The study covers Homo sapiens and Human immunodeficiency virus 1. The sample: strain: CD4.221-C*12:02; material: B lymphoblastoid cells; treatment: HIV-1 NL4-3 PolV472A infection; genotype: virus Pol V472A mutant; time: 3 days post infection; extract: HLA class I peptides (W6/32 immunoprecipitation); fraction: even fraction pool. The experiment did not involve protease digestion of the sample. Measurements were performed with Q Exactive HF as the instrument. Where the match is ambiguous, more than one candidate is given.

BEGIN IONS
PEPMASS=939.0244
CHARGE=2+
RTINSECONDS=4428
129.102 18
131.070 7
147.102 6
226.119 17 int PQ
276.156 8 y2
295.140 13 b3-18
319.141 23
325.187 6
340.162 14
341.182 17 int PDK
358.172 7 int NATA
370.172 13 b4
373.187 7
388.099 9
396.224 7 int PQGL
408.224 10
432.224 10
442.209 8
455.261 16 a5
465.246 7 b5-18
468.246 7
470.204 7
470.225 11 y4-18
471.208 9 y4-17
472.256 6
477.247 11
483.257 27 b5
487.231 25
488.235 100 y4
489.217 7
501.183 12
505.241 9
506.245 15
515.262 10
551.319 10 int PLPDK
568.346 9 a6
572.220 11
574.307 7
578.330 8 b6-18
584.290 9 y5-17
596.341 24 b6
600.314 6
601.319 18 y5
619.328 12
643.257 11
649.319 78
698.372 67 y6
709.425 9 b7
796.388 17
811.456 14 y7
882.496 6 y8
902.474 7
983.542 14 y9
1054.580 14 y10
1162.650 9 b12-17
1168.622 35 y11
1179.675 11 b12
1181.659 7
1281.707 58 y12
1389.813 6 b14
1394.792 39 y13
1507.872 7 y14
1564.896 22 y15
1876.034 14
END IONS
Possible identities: {"SPQGLILNATALPLPDKE": "confident, 99%"}
Modified residues: none
Chemical formula: C84H141N21O27
Calculated mass: 1876.0306 Da
Mass error: +2.0 ppm
Protein: Growth hormone receptor (GHR, P10912)
Residues: 603-620
Species: Homo sapiens